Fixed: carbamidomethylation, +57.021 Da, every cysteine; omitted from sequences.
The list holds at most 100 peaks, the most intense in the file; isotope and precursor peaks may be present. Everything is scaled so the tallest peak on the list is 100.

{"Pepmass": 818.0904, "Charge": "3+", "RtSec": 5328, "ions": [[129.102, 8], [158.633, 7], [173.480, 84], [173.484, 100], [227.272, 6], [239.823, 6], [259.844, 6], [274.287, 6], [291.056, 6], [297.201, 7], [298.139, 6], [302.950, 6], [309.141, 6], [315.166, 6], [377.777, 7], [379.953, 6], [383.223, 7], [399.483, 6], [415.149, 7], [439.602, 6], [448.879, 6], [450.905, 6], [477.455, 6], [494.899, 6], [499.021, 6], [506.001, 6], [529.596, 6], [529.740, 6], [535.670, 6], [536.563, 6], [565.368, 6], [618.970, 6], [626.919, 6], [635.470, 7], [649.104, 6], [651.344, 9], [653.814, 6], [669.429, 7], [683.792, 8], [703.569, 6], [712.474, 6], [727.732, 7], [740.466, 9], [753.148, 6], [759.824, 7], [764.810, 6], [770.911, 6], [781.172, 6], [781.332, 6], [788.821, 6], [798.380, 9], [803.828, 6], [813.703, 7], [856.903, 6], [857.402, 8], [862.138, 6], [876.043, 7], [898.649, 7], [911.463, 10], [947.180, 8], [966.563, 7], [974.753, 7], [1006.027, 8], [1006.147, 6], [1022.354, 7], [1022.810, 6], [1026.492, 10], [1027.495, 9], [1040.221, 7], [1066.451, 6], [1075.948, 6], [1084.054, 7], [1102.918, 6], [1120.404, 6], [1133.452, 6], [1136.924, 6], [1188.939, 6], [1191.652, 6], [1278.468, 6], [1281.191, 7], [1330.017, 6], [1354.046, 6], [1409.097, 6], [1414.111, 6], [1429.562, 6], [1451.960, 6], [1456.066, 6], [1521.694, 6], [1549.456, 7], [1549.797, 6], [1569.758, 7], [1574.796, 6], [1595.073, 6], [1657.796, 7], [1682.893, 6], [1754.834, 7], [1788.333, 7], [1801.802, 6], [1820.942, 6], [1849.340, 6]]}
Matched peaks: 651.344 = y5, 798.380 = y6 +M(ox), 911.463 = y7 +L, 1026.492 = y8 +D, 856.903 = y14++, 669.429 = b7, 740.466 = b8 +A, 966.563 = b10 +PE, 129.102 = y1-H2O, 712.474 = a8, 857.402 = y14++ isotope, 1027.495 = y8 isotope
Plausible peptides:
1. VKGVTALAPEAQNFDLM(ox)YNQVK (confidence 0.90)
Modified residues: oxidation on M17 | Matched intensity: 12% | Protein match: Phosphoribulokinase, chloroplastic (PRKA, P19824) | Position in protein: 100-121 | Species: Chlamydomonas reinhardtii

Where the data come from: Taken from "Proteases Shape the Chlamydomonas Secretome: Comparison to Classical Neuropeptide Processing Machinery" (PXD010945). The sample originates from Chlamydomonas reinhardtii. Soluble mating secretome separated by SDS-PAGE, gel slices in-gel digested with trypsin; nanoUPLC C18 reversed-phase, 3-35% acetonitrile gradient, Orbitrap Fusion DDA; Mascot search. Digestion was done with trypsin. Data were collected with HCD fragmentation on Orbitrap Fusion.